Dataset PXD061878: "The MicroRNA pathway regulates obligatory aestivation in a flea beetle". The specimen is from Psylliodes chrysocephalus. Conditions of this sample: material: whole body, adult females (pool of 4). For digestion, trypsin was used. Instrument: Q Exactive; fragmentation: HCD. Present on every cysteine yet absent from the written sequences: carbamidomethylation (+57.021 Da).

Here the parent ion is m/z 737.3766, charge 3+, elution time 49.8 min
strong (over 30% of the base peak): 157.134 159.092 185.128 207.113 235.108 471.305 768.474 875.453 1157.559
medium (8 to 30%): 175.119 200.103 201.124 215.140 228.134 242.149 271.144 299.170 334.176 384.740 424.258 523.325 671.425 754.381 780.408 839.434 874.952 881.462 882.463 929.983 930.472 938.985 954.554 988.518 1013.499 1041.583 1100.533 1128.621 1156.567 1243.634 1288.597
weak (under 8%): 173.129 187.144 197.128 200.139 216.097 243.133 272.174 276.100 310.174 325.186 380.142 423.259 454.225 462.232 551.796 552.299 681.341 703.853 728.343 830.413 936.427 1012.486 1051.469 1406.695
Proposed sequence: AYVQAGLTYDSSWPSLPAKR - 0.99
Modified residues: none
Calculated monoisotopic mass: 2209.1168 Da
Error: -4.0 ppm
Share of listed intensity explained: 64%
Cleavages seen: 14 of 19
Protein match: NodB homology domain-containing protein (PSYICH_LOCUS761, A0A9P0G6C4)
Residues: 174-193
Measured neutral mass: 2209.108 Da
Order not shown by the fragments: A1-Y2, G6-L7, S15-L16, P17-K19
Ion assignments:
y1+ 175.12
y4+ 471.31
y6+ 671.43
y7+ 768.47
y7++ 384.74
y8+ 954.55
y9+ 1041.58
y10+ 1128.62
y11+ 1243.63
y12+ 1406.70
y12++ 703.85
y13++ 754.38
y15++ 839.43
y16++ 874.95
y17++ 938.99
y18++ 988.52
b2+ 235.11
b3+ 334.18
b4+ 462.23
y17-H2O++ 929.98
y17-NH3++ 930.47
a2+ 207.11
int. SL-CO 173.13
int. LT-CO 187.14
int. LT-H2O 197.13
int. QA 200.10
int. AK 200.14
int. SL 201.12
int. LT 215.14
int. VQ 228.13
int. AGL 242.15
int. VQA 299.17
immonium W 159.09
y16++ iso1 875.45